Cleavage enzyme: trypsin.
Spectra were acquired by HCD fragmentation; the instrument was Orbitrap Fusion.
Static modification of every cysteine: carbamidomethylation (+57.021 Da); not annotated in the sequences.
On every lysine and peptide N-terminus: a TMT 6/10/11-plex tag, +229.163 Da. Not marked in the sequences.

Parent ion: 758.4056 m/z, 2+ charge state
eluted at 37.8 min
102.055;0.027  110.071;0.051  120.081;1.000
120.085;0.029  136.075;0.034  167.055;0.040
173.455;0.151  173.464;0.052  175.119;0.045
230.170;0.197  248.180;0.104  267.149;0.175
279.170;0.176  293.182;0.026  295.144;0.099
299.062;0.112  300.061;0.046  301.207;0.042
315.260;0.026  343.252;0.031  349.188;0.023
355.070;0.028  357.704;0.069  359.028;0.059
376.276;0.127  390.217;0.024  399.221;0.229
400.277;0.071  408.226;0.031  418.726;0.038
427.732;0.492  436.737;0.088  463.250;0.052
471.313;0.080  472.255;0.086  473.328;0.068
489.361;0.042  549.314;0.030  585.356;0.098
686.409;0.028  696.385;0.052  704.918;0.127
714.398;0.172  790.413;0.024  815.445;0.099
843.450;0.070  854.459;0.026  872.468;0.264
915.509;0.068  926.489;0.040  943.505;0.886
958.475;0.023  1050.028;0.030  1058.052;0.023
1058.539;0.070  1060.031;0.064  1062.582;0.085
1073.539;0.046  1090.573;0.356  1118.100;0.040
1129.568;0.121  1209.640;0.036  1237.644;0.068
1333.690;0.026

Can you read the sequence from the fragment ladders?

Precursor m/z 758.4056 at 2+ works out to 1514.797 Da neutral mass.

Reading the b ions from the N-terminus, with a proton (1.007) as the start:
b1 301.207: +300.200 = A with the terminal +229.16
b2 400.277: +99.070 = V
b3 471.313: +71.036 = A
b4 585.356: +114.043 = N
b5 714.398: +129.042 = E
b6 815.445: +101.047 = T
b7 872.468: +57.023 = G
b8 943.505: +71.037 = A
b9 1090.573: +147.068 = F
b10 1237.644: +147.071 = F
Beyond the last b ion, up to the whole peptide (MH+, less water): 260.15 = a gap (could be F + L/I, in either order)

What the steps support is AVANETGAFF<260.15>; they leave the rest open.

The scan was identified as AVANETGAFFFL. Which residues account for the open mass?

Gap 260.15 -> FL (260.152)
Whole peptide: calculated 1514.797 Da, measured 1514.797.

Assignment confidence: 99%
Matched peaks:
immonium F	120.081
b8	943.505
b9	1090.573
b7	872.468
whole tag	230.170
y2	279.170
internal FF-CO	267.149
b5	714.398
internal FF	295.144
b6	815.445
b4	585.356
a9	1062.582
b3	471.313
b2	400.277
b10	1237.644
a8	915.509
b5-H2O	696.385
b9-NH3	1073.539
b1	301.207
a10	1209.640
y3-H2O	408.226
immonium E	102.055
b7-H2O	854.459